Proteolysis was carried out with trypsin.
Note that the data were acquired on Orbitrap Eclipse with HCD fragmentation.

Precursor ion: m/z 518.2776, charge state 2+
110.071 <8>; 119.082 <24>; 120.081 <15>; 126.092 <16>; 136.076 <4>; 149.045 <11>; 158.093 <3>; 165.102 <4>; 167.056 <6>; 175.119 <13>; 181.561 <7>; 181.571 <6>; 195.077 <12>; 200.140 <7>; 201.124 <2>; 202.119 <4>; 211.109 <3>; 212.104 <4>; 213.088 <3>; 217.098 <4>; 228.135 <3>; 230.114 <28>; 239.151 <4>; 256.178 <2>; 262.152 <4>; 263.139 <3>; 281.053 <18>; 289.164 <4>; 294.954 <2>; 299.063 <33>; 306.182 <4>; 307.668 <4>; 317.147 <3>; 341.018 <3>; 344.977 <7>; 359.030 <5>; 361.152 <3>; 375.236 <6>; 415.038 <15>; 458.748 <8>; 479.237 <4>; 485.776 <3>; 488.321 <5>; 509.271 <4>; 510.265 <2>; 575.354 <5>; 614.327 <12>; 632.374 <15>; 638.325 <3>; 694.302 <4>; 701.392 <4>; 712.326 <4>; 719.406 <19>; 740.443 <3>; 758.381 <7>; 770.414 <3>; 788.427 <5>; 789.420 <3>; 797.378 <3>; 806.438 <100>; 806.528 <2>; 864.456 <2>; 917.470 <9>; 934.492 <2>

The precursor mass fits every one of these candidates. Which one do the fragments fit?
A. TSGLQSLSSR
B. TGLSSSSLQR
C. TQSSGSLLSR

It's C: TQSSGSLLSR. Count of matched b and y ions: 3 for A, 2 for B and 11 for C.

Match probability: 99%
Annotation: 806.438 y(8), 230.114 b(2), 719.406 y(7), 632.374 y(6), 175.119 y(1), 917.470 y(9)-NH3, 458.748 y(9)-H2O 2+, 375.236 y(3), 788.427 y(8)-H2O, 488.321 y(4), 575.354 y(5), 262.152 y(2), 202.119 a(2), 701.392 y(7)-H2O, 212.104 b(2)-H2O, 509.271 precursor-H2O 2+, 317.147 b(3), 789.420 y(8)-NH3, 213.088 b(2)-NH3, 158.093 y(1)-NH3, 201.124 internal-SL, 934.492 y(9)